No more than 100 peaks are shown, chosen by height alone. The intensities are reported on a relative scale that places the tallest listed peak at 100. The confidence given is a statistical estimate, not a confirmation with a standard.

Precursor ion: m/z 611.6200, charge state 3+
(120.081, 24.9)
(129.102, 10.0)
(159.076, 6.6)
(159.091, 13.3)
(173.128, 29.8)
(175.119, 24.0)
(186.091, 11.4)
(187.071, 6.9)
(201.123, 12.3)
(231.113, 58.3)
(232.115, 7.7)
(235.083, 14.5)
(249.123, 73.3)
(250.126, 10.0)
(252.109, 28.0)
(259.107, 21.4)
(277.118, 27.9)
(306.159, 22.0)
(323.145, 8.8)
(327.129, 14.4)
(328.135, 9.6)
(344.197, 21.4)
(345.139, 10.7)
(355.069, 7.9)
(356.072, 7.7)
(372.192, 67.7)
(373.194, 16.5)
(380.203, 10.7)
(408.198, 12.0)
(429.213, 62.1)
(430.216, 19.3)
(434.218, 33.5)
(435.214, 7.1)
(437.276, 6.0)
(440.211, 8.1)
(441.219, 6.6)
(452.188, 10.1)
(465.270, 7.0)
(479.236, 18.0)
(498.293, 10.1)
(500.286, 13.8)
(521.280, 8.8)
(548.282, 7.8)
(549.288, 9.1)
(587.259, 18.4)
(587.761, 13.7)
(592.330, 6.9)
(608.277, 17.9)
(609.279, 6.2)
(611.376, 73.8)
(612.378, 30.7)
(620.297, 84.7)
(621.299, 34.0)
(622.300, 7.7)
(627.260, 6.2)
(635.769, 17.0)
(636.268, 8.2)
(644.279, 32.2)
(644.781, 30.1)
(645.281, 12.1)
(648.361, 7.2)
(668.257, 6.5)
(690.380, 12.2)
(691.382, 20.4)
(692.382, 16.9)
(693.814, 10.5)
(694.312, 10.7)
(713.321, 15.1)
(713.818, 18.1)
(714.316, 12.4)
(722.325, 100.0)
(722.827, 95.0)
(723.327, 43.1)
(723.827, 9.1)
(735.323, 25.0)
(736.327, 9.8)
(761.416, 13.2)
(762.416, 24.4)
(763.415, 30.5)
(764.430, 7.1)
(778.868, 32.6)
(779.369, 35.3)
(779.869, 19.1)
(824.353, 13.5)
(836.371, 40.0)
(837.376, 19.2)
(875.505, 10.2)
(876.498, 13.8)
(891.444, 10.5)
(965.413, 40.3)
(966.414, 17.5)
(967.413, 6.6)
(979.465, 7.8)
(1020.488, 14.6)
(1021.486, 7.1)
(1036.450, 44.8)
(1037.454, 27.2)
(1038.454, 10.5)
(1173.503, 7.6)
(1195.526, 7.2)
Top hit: EFLGVNHAETDWQMR (0.90)
Modified residues: none; Intensity explained: 67%; Bond coverage: 13 of 14; Source protein: Glutamyl aminopeptidase (ENPEP, Q07075); Observed mass: 1831.838 Da; Order taken from the database: E1-F2
Interpreted peaks: 722.325 y12^2+, 722.827 y12^2+ M+1, 620.297 y4, 249.123 a2, 372.192 b3-H2O, 429.213 b4-H2O, 1036.450 y8, 723.327 y12^2+ M+2, 965.413 y7, 836.371 y6, 779.369 y13^2+ M+1, 621.299 y4 M+1, 434.218 y3, 778.868 y13^2+, 644.279 y10^2+, 644.781 y10^2+ M+1, 252.109 internal NH, 277.118 b2, 1037.454 y8 M+1, 735.323 y5, 120.081 Imm-F, 175.119 y1, 306.159 y2, 259.107 b2-H2O, 430.216 b4-H2O M+1, 837.376 y6 M+1, 779.869 y13^2+ M+2, 587.259 y9^2+, 713.818 y12-NH3^2+, 966.414 y7 M+1, 635.769 y10-NH3^2+, 373.194 b3-H2O M+1, 713.321 y12-H2O^2+, 587.761 y9^2+ M+1, 159.091 Imm-W, 714.316 y12-NH3^2+ M+1, 645.281 y10^2+ M+2, 408.198 internal GVNH, 694.312 y11^2+ M+1, 693.814 y11^2+, 1038.454 y8 M+2, 452.188 internal NHAE, 250.126 a2 M+1, 736.327 y5 M+1, 723.827 y12^2+ M+3, 323.145 internal NHA, 636.268 y10-NH3^2+ M+1, 979.465 b9-H2O, 622.300 y4 M+2, 1173.503 y9, 967.413 y7 M+2

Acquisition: Species sampled: Homo sapiens. Precursors were fragmented using HCD.